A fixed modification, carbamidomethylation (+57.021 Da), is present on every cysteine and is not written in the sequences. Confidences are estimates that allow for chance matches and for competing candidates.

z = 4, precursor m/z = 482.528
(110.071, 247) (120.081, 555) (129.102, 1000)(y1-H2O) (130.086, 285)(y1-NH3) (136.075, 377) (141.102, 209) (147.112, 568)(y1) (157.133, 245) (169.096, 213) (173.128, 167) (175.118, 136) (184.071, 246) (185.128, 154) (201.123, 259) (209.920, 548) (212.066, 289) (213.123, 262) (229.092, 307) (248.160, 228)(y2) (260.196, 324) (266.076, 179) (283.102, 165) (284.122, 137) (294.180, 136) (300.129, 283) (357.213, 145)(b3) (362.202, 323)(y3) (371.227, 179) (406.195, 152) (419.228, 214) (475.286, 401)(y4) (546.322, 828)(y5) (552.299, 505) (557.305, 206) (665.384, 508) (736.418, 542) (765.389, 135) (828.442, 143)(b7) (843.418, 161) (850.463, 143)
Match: KDLKDDIKPASGLALNTK
Probability: 0.90
Close rivals: none close
Modifications: none
Molecular formula: C84H147N23O28
Monoisotopic mass: 1926.0786 Da
Intensity explained: 32%
Bond coverage: 7 of 17
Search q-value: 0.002
Measured neutral mass: 1926.083 Da
Order taken from the database: K1-L3, K4-I7, K8-L13

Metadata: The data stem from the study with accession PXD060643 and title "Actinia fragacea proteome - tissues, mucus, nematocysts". The material is from Actinia fragacea. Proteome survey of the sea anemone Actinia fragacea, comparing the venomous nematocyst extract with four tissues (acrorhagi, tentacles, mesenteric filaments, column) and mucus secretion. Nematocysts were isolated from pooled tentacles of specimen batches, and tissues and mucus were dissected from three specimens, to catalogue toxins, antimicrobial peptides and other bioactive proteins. The sample: extract: SDT buffer protein extract, trypsin digest. Digestion protease: trypsin. The experiment used Q Exactive HF as its mass spectrometer.